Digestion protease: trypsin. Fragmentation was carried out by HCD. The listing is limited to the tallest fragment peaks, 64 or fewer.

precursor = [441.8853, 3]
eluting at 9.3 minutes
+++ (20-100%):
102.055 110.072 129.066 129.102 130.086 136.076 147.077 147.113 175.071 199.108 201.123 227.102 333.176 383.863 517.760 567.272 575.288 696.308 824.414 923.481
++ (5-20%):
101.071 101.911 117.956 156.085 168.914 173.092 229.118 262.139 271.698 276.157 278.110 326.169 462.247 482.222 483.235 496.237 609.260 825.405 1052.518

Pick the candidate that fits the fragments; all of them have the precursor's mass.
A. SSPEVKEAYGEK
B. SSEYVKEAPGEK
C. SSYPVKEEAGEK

A.

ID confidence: 99%
Matched peaks: 102.055: imm E | 129.102: y1-H2O | 130.086: y1-NH3 | 136.076: imm Y | 147.077: a2 | 147.113: y1 | 175.071: b2 | 199.108: int. PE-CO | 201.123: int. EV-CO | 227.102: int. PE | 229.118: int. EV | 276.157: y2 | 326.169: int. PEV | 333.176: y3 | 383.863: y10 3+ | 462.247: y8 2+ | 482.222: b5-H2O | 496.237: y4 | 517.760: y9-H2O 2+ | 567.272: y5 | 575.288: y10 2+ | 696.308: y6 | 824.414: y7 | 923.481: y8 | 1052.518: y9